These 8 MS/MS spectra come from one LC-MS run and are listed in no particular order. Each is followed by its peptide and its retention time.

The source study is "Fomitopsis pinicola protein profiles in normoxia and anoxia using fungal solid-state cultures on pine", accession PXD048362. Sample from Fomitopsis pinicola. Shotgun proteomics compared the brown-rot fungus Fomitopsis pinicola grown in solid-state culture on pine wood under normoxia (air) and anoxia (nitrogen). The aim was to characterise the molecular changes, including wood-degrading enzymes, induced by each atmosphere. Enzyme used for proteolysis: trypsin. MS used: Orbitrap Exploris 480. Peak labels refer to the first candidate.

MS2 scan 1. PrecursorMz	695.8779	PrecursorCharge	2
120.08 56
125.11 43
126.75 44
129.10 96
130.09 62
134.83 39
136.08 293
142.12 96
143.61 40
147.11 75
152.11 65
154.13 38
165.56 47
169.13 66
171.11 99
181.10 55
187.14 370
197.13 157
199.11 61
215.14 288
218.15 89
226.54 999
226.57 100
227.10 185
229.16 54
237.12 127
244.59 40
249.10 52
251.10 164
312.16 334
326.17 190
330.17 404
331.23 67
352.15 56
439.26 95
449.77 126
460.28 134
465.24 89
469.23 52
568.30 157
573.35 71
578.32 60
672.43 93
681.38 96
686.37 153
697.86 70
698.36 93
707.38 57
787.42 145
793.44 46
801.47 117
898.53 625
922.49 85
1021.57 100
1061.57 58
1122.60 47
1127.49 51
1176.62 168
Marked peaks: y8 898.53 | b3 330.17 | a2 187.14 | b3-H2O 312.16 | Imm-Y 136.08 | b2 215.14 | int PEV 326.17 | int PE 227.10 | y10 1176.62 | b2-H2O 197.13 | int PEVIE 568.30 | y4 460.28 | y8++ 449.77 | y7 801.47 | y1-H2O 129.10 | int PEVIEI 681.38 | int PEVI 439.26 | y6 672.43 | y2 218.15 | y1 147.11 | y5 573.35 | y3 331.23 | y1-NH3 130.09 | int PE-CO 199.11
Match: LTDYPEVIEIAK, 99%
Recorded at 67.0 min

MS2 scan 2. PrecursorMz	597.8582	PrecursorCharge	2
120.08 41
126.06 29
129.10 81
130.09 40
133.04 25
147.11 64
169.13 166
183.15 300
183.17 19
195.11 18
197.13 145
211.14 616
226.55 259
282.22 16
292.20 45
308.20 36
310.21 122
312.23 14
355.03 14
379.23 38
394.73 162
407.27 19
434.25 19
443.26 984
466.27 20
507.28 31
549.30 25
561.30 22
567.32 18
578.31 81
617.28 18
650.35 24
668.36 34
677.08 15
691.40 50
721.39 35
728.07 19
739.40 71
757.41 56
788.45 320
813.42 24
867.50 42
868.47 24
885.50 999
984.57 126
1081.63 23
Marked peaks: y9 885.50 | y9++ 443.26 | b2 211.14 | y8 788.45 | a2 183.15 | int PV-CO 169.13 | y8++ 394.73 | int PV 197.13 | y10 984.57 | b3 310.21 | y6 578.31 | y1-H2O 129.10 | y1 147.11 | y7 691.40 | b3-H2O 292.20 | y9-H2O 867.50 | y1-NH3 130.09 | int PPLA 379.23 | int PPL 308.20 | y5 507.28 | y9-NH3 868.47 | y11 1081.63 | int PPLAS 466.27 | y9-H2O++ 434.25 | b4 407.27 | int PP 195.11 | a3 282.22
Match: LPVPPLASTTAK, 99%
Recorded at 50.0 min

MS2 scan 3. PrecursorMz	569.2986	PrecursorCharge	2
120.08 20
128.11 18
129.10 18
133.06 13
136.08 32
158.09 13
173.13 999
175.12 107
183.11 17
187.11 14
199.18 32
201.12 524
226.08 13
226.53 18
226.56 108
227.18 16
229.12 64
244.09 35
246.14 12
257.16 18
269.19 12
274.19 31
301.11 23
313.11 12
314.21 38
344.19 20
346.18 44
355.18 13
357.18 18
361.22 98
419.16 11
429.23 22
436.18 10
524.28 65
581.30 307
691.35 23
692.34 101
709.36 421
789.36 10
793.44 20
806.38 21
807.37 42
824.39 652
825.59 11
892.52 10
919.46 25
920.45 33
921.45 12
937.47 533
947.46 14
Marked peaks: a2 173.13 | y7 824.39 | y8 937.47 | b2 201.12 | y6 709.36 | y5 581.30 | y1 175.12 | y6-NH3 692.34 | y3 361.22 | y4 524.28 | int LD 229.12 | y6-H2O++ 346.18 | y7-NH3 807.37 | b3 314.21 | int DQ 244.09 | y8-NH3 920.45 | int LL-CO 199.18 | Imm-Y 136.08 | y2 274.19 | y8-H2O 919.46 | int DQG 301.11 | y6-H2O 691.35 | b4 429.23 | y7-H2O 806.38 | y3-NH3 344.19 | int LDQ 357.18 | y2-NH3 257.16 | b2-H2O 183.11 | int LL 227.18 | int SV 187.11 | y6++ 355.18 | y1-NH3 158.09
Match: SLLDQGYSVR, 99%
Recorded at 49.4 min

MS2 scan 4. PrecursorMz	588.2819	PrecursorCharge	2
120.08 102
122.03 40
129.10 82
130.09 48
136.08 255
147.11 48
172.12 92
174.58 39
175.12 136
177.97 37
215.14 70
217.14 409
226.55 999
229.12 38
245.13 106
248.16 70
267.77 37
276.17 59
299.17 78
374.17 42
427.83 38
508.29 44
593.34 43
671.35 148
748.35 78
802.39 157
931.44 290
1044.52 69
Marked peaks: a2 217.14 | y7 931.44 | Imm-Y 136.08 | y6 802.39 | y5 671.35 | y1 175.12 | b2 245.13 | y8 1044.52 | y4 508.29 | b3 374.17
Match: MLEMYIGYR, 99%
Recorded at 67.0 min

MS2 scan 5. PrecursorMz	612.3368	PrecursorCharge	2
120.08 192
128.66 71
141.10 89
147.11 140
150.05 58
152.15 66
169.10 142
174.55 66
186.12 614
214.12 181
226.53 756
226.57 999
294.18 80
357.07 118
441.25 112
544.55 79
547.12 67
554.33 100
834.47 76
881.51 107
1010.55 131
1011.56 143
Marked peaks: a2 186.12 | Imm-F 120.08 | b2 214.12 | y8 iso1 1011.56 | y1 147.11 | y8 1010.55 | y3 441.25 | y7 881.51 | y4 554.33 | y2 294.18
Match: NVEEVVLFFK, 99%
Recorded at 85.8 min

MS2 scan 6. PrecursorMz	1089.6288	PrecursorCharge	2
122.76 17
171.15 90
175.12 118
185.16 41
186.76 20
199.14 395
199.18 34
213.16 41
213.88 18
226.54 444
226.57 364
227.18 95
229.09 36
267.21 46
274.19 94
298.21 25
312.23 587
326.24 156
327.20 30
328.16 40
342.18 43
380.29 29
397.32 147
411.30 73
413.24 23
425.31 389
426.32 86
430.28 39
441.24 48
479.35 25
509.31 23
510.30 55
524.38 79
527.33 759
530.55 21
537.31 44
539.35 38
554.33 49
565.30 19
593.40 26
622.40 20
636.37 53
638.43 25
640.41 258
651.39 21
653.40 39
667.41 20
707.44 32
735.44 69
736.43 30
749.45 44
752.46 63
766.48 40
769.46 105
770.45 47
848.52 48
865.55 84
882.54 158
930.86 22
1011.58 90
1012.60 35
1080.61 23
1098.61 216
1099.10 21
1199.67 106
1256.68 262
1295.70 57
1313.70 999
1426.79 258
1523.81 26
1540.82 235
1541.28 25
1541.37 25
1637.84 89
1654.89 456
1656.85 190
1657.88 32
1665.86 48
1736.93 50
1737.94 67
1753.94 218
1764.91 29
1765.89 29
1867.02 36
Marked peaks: y13 1313.70 | y5 527.33 | b3 312.23 | y16 1654.89 | b2 199.14 | b4 425.31 | y12 1256.68 | y6 640.41 | y14 1426.79 | y15 1540.82 | y17 1753.94 | y10 1098.61 | y8 882.54 | int VLL 326.24 | a4 397.32 | y1 175.12 | y11 1199.67 | y7 769.46 | int LL 227.18 | y2 274.19 | a2 171.15 | y9 1011.58 | y16-NH3 1637.84 | b8 865.55 | b5 524.38 | b7-NH3 735.44 | y17-NH3 iso1 1737.94 | b7 752.46 | y13-H2O 1295.70 | y5-NH3 510.30 | y17-NH3 1736.93 | b8-NH3 848.52 | int LVNN 441.24 | int NNL 342.18 | int VL 213.16 | int VL-CO 185.16 | int VNN 328.16 | y4 430.28 | int NN 229.09 | y18 1867.02 | int LL-CO 199.18 | int LVN 327.20 | y15-NH3 1523.81 | b6 638.43 | precursor-H2O++ 1080.61 | y4-NH3 413.24
Match: VVLLVNNLGGTSELELPGVVR, 99%
Recorded at 95.0 min

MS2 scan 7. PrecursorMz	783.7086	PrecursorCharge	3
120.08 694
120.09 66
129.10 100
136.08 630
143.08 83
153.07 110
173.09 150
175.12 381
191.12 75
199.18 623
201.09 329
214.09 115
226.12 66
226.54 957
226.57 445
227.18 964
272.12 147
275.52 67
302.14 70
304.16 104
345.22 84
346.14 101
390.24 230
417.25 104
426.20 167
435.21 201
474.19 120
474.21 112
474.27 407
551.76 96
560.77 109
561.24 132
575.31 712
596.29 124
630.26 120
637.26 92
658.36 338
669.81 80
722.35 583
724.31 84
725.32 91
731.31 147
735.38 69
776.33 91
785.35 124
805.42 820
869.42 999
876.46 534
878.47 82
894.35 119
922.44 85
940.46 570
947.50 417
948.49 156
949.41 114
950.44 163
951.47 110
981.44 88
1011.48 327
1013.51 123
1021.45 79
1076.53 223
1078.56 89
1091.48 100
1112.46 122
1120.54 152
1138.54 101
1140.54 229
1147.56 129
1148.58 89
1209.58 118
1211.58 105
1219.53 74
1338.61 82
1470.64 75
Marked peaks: y7 869.42 | b2 227.18 | y7-CH4SO 805.42 | y5 575.31 | Imm-F 120.08 | Imm-Y 136.08 | a2 199.18 | y6 722.35 | y8 940.46 | y8-CH4SO 876.46 | y9-CH4SO 947.50 | y4 474.27 | y1 175.12 | y6-CH4SO 658.36 | int AE 201.09 | y9 1011.48 | b3 390.24 | y10 1140.54 | y10-CH4SO 1076.53 | y7++ 435.21 | y7-H2O++ 426.20 | b10-H2O 1120.54 | int TA 173.09 | int AEA 272.12 | b11 1209.58 | y11 1211.58 | y2 304.16 | y3 417.25 | int PTM[Oxidation] 346.14 | b10 1138.54 | y8-H2O 922.44 | int AA 143.08 | b12 1338.61 | int TAE 302.14 | b6 735.38
Match: LLYPTM[Oxidation]QSSTAEAAFM[Oxidation]TGLER, 99%
Recorded at 73.0 min

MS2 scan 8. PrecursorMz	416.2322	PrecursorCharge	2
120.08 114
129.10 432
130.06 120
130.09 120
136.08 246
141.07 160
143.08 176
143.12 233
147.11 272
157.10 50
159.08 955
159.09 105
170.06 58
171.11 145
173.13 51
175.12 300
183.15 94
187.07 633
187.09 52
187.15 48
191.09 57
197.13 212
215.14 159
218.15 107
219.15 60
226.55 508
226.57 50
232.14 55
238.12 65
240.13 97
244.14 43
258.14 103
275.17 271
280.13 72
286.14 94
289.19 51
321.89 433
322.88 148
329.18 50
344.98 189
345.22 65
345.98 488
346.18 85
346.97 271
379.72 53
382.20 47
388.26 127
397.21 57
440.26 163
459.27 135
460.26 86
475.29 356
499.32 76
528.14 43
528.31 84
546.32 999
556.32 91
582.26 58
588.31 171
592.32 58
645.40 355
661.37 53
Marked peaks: y6 546.32 | a2 159.08 | b2 187.07 | y1-H2O 129.10 | y5 475.29 | y7 645.40 | y1 147.11 | y3 275.17 | int AV-CO 143.12 | int AV 171.11 | y4 388.26 | y1-NH3 130.09 | y2 218.15 | a3 258.14 | b3 286.14 | y6-H2O 528.31 | int AVAS 329.18
Match: DAVASLGAK, 99%
Recorded at 23.2 min